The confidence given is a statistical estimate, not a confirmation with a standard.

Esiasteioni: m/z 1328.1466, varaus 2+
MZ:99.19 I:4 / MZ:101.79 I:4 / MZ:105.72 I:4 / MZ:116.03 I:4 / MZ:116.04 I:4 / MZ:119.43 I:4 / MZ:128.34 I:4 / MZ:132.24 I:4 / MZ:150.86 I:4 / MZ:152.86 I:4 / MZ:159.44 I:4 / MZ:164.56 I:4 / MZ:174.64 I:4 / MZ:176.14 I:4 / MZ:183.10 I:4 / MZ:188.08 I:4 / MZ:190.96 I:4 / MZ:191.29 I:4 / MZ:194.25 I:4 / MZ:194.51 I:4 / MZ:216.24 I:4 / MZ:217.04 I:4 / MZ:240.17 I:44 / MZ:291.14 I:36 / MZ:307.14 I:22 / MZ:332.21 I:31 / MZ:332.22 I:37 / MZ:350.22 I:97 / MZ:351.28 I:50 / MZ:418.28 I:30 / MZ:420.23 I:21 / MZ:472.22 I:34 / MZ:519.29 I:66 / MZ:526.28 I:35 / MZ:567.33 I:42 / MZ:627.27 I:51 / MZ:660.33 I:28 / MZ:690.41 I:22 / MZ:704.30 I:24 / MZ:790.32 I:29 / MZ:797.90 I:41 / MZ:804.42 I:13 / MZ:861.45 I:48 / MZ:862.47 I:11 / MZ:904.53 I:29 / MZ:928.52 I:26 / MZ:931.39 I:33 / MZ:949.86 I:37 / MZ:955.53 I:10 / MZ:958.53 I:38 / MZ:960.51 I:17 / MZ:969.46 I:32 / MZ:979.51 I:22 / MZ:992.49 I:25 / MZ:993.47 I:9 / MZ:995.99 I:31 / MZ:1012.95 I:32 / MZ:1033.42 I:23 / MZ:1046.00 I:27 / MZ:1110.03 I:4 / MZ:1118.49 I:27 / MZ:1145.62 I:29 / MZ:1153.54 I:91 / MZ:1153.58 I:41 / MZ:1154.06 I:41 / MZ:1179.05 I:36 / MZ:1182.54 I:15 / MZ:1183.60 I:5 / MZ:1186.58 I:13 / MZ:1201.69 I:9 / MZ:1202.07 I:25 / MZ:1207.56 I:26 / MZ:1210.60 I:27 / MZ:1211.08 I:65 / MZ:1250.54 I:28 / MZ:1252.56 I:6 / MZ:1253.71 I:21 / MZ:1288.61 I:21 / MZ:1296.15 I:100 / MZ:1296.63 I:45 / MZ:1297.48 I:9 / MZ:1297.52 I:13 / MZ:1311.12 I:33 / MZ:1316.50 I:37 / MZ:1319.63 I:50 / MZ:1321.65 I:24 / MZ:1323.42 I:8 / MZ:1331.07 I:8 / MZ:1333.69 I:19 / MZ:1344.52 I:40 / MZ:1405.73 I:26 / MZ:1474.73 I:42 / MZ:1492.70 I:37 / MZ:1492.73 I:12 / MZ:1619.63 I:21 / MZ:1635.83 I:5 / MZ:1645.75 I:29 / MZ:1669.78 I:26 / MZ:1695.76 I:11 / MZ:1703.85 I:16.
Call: HVIPM[Oxidation]NPNTDDLFNAVGDGIVLC[Carbamidomethyl]K, probability 90%
Mods: oxidation on M5 and carbamidomethylation on C23; Formula: C115H183N31O37S2; Calculated mass: 2654.2833 Da; Precursor mass error: -1.7 ppm; Intensity explained: 30%; Bonds covered: 9 of 23; Source protein: Plastin-2 (Lcp1, Q61233); Residues: 142-165; Order not fixed by the main ion series: H1-I3, P4-T9, L12-A15, D18-I20, C23-K24
Peaks accounted for:
| m/z | ion |
|---|---|
| 307.14 | y2 |
| 332.21 | b3-H2O |
| 350.22 | b3 |
| 420.23 | y3 |
| 472.22 | internal-IPM[Oxidation]N |
| 519.29 | y4 |
| 804.42 | y7 |
| 861.45 | y8 |
| 960.51 | y9 |
| 1110.03 | b21-NH3++ |
| 1118.49 | b10-NH3 |
| 1153.54 | y21++ |
| 1250.54 | b11 |
| 1296.15 | p-CH4SO++ |
| 1319.63 | p-NH3++ |
| 1405.73 | y13 |
| 1492.70 | b13-H2O |
| 1635.83 | y15 |
| 1695.76 | b15 |

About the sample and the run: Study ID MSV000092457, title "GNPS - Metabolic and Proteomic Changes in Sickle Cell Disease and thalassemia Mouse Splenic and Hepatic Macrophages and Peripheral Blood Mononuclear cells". The sample was taken from Mus musculus. Recorded for this sample: material: spleen macrophages; health: beta-thalassemia; genotype: Hbbth3/+ (heterozygous beta1/beta2 globin deletion). The protease used was trypsin. Spectra were acquired on timsTOF Pro 2.